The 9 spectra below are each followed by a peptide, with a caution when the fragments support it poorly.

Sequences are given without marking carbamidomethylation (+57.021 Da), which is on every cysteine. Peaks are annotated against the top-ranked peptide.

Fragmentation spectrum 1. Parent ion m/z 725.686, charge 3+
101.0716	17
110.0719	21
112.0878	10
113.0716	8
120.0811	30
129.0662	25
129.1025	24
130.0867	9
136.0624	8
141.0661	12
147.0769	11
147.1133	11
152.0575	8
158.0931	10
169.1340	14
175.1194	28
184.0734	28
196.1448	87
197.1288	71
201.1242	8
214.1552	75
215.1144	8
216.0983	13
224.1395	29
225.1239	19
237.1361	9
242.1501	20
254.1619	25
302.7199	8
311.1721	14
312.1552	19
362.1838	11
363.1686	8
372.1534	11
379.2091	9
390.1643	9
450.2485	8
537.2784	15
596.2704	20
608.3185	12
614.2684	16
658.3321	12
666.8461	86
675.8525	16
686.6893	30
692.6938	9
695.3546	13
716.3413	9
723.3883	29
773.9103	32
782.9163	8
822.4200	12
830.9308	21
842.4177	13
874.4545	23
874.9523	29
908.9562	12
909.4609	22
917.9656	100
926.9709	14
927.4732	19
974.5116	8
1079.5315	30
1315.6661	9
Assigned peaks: none
Match: not identified

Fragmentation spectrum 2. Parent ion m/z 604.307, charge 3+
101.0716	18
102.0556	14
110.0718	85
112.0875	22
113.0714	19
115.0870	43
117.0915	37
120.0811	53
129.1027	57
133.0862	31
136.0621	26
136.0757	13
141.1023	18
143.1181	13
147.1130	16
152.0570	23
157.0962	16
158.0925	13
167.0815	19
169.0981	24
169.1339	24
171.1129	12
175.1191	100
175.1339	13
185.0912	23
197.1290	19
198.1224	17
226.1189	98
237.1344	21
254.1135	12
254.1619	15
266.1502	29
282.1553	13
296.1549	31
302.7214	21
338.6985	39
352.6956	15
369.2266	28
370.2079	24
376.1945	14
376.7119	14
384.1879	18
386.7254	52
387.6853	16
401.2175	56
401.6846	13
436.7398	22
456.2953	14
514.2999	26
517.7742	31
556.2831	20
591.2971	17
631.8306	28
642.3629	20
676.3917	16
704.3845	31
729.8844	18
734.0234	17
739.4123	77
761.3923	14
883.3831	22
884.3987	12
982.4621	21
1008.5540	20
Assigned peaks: immonium Q (101.07), immonium E (102.06), immonium H (110.07), immonium R-NH3 (112.09), y1-NH3 (158.09), y1 (175.12), b2 (237.13), b5-H3PO4 2+ (296.15), b6-H3PO4 2+ (352.70), y6 2+ (370.21), y3-NH3 (384.19), y3 (401.22), b6 2+ (401.68), b8-H3PO4 2+ (436.74), y4 (514.30), b5-H3PO4 (591.30), y5 (642.36), b6-H3PO4 (704.38), y6 (739.41), y9 (1008.55)
Match: HVS(ph)REIPATPQIPER picked at isotope +1
Posterior probability: 0.99
Mods: phosphorylation on S3
Calculated monoisotopic mass: 1808.8934 Da

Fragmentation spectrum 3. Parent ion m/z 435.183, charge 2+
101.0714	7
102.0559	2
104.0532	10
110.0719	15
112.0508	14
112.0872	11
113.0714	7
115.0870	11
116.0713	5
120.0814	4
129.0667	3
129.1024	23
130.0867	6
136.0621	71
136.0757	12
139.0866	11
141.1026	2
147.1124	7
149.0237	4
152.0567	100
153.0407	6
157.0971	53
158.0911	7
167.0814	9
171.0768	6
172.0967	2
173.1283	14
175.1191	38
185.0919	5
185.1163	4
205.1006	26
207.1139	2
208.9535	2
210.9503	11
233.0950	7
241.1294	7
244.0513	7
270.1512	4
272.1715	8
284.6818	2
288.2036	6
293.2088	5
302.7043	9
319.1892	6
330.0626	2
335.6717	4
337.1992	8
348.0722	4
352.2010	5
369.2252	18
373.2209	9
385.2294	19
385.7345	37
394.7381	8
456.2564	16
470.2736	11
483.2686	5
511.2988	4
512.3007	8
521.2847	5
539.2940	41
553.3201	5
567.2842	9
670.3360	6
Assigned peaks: immonium M (104.05), immonium R-NH3 (112.09), y1-NH3 (158.09), y1 (175.12), a2 (205.10), b2 (233.10), y5-H3PO4 2+ (270.15), y2 (272.17), y6-H3PO4 2+ (335.67), y3-NH3 (352.20), y3 (369.23), y4 (456.26), y5-H3PO4 (539.29), y6-H3PO4 (670.34)
Match: TMT(ph)SPPR
Posterior probability: 0.95
Mods: phosphorylation on T3
Calculated monoisotopic mass: 868.3514 Da

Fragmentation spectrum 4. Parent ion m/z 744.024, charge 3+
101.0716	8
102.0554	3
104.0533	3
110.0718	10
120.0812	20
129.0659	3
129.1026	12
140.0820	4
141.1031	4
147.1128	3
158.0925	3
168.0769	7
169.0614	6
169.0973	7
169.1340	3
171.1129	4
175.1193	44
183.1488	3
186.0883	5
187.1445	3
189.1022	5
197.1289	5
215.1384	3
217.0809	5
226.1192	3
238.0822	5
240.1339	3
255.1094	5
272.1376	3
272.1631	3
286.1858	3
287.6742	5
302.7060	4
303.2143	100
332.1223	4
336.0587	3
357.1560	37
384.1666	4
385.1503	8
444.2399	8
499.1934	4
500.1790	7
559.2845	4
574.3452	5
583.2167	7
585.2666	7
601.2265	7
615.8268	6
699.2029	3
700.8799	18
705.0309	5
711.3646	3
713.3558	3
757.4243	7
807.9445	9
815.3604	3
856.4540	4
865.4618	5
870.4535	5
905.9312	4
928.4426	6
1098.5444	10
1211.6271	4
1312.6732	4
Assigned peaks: a1 (101.07), immonium E (102.06), immonium F (120.08), a2 (158.09), b2-H2O (168.08), b2-NH3 (169.06), internal-LG (171.11), y1 (175.12), b2 (186.09), internal-TL-CO (187.14), internal-TL-H2O (197.13), internal-TL (215.14), internal-DT (217.08), b3-H3PO4 (255.11), internal-DR (272.14), internal-TLG (272.16), y2-NH3 (286.19), y4 2+ (287.67), y2 (303.21), b3-NH3 (336.06), y7 2+ (444.24), y9 2+ (559.28), y4 (574.35), internal-PTDRD (585.27), y10 2+ (615.83), b6-NH3 (699.20), y12 2+ (700.88), internal-PTDRDK (713.36), y13 2+ (757.42), y14 2+ (807.94), y15-H2O 2+ (856.45), y15 2+ (865.46), y7-NH3 (870.45)
Match: QGS(ph)FDTLGILTEPTDRDKR picked at isotope +1
Posterior probability: 0.99
Mods: phosphorylation on S3
Calculated monoisotopic mass: 2228.0474 Da

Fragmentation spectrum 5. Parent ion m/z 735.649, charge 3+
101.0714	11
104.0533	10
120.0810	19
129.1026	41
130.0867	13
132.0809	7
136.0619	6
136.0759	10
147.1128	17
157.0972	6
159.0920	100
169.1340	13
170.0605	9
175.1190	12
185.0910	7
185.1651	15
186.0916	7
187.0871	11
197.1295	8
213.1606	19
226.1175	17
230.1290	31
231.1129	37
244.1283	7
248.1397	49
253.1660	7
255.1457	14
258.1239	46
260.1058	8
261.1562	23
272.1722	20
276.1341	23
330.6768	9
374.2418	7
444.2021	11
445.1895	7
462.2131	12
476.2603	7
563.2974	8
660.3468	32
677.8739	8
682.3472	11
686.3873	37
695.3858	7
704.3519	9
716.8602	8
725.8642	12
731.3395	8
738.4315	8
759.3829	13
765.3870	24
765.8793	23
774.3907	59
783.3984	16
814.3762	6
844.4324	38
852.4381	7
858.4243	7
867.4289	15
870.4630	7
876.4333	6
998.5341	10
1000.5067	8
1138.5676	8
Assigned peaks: a1 (101.07), immonium F (120.08), internal-PS-CO (157.10), immonium W (159.09), y1 (175.12), internal-PS (185.09), internal-PQ (226.12), a2 (248.14), y2-NH3 (255.15), b2-H2O (258.12), y2 (272.17), b2 (276.13), y6 2+ (330.68), b3-H2O (444.20), b3-NH3 (445.19), b3 (462.21), y4 (476.26), y5 (563.30), y6 (660.35), y13-H3PO4 2+ (731.34), y8 (844.43), y11-H3PO4 (1138.57)
Match: QFWPSS(ph)RPQS(ph)PSPSGFPR
Posterior probability: 0.75
Close rivals: QFWPS(ph)SRPQS(ph)PSPSGFPR [0.20]

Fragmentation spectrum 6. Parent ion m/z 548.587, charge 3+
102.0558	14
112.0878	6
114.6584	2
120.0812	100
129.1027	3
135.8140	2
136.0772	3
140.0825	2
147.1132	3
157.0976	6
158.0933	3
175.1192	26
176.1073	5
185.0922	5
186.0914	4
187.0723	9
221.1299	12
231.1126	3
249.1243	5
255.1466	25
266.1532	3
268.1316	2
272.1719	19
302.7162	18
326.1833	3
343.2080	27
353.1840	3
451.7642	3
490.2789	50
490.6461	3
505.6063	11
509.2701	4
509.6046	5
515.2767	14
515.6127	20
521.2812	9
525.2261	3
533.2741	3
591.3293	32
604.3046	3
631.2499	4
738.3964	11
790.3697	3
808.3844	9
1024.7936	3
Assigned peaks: immonium E (102.06), immonium R-NH3 (112.09), immonium F (120.08), a2 (157.10), y1-NH3 (158.09), y1 (175.12), b2 (185.09), internal-GE (187.07), internal-FT-CO (221.13), internal-FT-H2O (231.11), internal-FT (249.12), y2-NH3 (255.15), b3-H2O (266.15), y2 (272.17), y3-NH3 (326.18), y3 (343.21), b4-H3PO4 (353.18), y4 (490.28), y5 (591.33), b6-H2O (631.25), y6 (738.40), b9-H3PO4 (808.38)
Match: SPVS(ph)PTAGEFTFAPR
Posterior probability: 0.85
Close rivals: S(ph)PVSPTAGEFTFAPR [0.05]; SPVSPT(ph)AGEFTFAPR [0.05]
Mods: phosphorylation on S4
Calculated monoisotopic mass: 1642.7392 Da

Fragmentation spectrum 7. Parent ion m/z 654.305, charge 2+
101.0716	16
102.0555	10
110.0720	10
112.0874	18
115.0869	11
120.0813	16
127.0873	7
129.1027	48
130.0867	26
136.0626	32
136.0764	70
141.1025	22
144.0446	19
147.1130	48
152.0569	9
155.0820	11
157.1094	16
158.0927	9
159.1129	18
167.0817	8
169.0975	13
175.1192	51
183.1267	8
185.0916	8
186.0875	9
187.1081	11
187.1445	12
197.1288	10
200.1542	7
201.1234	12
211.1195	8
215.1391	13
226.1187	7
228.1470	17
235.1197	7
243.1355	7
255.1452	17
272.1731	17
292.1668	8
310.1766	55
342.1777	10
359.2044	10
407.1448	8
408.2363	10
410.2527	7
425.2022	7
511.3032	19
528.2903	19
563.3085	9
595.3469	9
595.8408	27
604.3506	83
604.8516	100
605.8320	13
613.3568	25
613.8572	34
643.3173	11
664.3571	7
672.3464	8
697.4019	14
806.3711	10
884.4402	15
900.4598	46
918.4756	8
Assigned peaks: immonium R-NH3 (112.09), y1-H2O (129.10), y1-NH3 (130.09), immonium Y (136.08), y1 (147.11), a2 (200.15), b2-NH3 (211.12), b2 (228.15), y2-H2O (292.17), y2 (310.18), b4-H3PO4 (408.24), y3 (425.20), b6-H3PO4 (672.35), b8-H3PO4 (900.46)
Match: RAPT(ph)YTLDYK
Posterior probability: 0.60
Close rivals: RAPTYT(ph)LDYK [0.35]

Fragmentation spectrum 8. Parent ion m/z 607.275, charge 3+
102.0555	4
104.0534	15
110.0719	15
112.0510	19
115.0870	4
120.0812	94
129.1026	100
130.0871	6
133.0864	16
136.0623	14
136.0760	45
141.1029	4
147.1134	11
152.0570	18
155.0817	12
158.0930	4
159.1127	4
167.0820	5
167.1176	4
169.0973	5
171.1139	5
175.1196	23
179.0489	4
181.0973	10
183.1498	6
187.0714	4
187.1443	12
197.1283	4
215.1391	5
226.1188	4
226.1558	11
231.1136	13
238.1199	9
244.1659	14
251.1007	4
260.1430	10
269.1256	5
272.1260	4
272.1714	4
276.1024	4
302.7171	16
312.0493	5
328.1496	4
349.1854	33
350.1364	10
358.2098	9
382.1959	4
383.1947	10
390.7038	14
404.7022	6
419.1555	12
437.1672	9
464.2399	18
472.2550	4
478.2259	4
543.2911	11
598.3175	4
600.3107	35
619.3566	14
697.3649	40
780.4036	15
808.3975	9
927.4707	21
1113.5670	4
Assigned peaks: immonium M (104.05), immonium F (120.08), y1-H2O (129.10), y1-NH3 (130.09), immonium Y (136.08), y1 (147.11), internal-PG (155.08), internal-DA (187.07), internal-PGA (226.12), y2-H2O (226.16), y2 (244.17), internal-YS (251.10), b2 (260.14), y8 2+ (349.19), internal-DAY (350.14), y4 (358.21), y9-H3PO4 2+ (390.70), internal-DAYS (437.17), y10-H3PO4 2+ (464.24), y5 (472.26), internal-KDAY (478.23), y6 (543.29), y7 (600.31), y8 (697.36), y9-H3PO4 (780.40), y10-H3PO4 (927.47), y12-H3PO4 (1113.57)
Match: MKDAYSVFT(ph)PGANGGPK
Posterior probability: 0.99
Mods: phosphorylation on T9
Calculated monoisotopic mass: 1818.8012 Da

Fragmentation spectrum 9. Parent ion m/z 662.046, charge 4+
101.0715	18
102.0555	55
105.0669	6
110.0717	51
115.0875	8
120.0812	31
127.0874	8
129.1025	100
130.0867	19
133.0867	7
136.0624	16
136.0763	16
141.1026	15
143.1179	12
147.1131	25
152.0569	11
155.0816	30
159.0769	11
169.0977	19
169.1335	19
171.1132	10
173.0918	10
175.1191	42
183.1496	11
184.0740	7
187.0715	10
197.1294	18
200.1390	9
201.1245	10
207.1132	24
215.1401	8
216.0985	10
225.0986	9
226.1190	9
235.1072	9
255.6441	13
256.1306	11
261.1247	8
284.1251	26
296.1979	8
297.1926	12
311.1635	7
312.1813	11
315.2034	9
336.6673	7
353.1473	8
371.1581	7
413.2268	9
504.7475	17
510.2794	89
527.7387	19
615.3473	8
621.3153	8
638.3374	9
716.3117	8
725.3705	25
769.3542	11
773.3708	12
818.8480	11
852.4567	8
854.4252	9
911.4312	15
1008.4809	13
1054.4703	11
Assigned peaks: none
Match: not identified

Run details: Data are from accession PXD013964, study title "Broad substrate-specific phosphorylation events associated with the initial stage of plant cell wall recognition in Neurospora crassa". The sample material stems from Neurospora crassa. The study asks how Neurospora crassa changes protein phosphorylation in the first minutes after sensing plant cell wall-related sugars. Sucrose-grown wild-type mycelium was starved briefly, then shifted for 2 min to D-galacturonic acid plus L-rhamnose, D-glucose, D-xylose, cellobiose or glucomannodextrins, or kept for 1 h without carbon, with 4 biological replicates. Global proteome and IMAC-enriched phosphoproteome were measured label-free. Instrument for these spectra: Q Exactive.